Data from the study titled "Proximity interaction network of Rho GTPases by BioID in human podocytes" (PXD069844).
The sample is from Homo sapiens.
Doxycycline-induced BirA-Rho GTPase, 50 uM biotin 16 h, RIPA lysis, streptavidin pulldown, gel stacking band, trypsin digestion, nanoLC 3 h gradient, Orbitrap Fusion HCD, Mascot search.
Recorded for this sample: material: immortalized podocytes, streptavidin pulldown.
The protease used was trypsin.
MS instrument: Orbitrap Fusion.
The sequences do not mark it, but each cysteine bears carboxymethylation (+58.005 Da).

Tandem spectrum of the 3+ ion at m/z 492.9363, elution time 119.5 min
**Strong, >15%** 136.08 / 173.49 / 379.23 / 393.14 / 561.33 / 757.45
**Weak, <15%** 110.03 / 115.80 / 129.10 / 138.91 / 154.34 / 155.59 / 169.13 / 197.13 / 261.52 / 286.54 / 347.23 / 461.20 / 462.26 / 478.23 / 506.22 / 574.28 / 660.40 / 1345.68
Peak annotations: {"y3": 347.23, "y4": 462.26, "y5": 561.33, "y6": 660.40, "y7": 757.45, "y7++": 379.23, "b3": 393.14, "b4": 506.22, "y1-H2O": 129.10, "a4": 478.23, "internal PV-CO": 169.13, "internal PV": 197.13, "imm. Y": 136.08}
Ranking:
- YDNLITPVVDSLK - 99%
Modified residues: none | Theoretical neutral mass: 1475.7872 Da | Precursor error: -0.1 ppm | Share of listed intensity explained: 54% | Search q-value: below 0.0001 | Measured neutral mass: 1475.787 Da